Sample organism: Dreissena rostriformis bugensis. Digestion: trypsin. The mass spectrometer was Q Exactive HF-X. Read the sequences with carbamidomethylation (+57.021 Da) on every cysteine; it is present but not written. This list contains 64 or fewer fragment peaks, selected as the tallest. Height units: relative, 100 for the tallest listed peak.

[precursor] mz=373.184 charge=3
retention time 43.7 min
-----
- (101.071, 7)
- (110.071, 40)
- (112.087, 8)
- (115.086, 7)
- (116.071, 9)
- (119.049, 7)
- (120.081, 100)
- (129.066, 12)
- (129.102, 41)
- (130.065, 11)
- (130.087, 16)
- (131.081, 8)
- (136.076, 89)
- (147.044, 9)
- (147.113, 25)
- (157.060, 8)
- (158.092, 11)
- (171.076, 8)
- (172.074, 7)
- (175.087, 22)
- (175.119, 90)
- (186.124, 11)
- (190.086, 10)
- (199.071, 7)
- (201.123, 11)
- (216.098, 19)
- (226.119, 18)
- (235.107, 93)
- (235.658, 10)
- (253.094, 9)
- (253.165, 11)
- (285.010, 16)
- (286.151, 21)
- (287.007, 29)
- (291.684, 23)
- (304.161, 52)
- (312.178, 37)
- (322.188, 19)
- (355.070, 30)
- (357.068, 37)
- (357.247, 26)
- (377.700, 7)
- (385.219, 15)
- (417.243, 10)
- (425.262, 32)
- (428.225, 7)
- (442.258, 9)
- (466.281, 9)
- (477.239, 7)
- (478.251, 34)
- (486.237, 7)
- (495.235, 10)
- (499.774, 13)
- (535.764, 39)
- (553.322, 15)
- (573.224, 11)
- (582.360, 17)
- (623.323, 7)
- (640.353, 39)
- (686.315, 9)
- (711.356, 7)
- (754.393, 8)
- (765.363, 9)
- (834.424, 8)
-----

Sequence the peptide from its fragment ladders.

Converting the precursor at m/z 373.184 (3+) to neutral mass gives 1116.530 Da.

y ions in order from the C-terminus, measured from water plus a proton (19.018):
y1 175.119: +156.101 = R
y2 312.178: +137.059 = H
y3 425.262: +113.084 = L/I
y4 553.322: +128.060 = Q
y5 640.353: +87.031 = S
y6 754.393: +114.040 = N
Remaining mass between the last y ion and MH+: 363.14 = a gap, left open

Partial sequence: [363.14]NSQLHR. Mass does not tell L from I, so L stands for either.

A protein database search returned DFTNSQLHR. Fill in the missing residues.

DFT accounts for the 363.14 gap (calc. 363.143).
Whole peptide: calculated 1116.531 Da, measured 1116.530.

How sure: 99%
Peak assignments: imm. Q 101.07, imm. H 110.07, imm. R-NH3 112.09, imm. F 120.08, y_1-NH3 158.09, y_1 175.12, a_2 235.11, y_2 312.18, y_6^2+ 377.70, y_3 425.26, y_7^2+ 428.23, y_4 553.32, y_5-NH3 623.32, y_5 640.35, y_6 754.39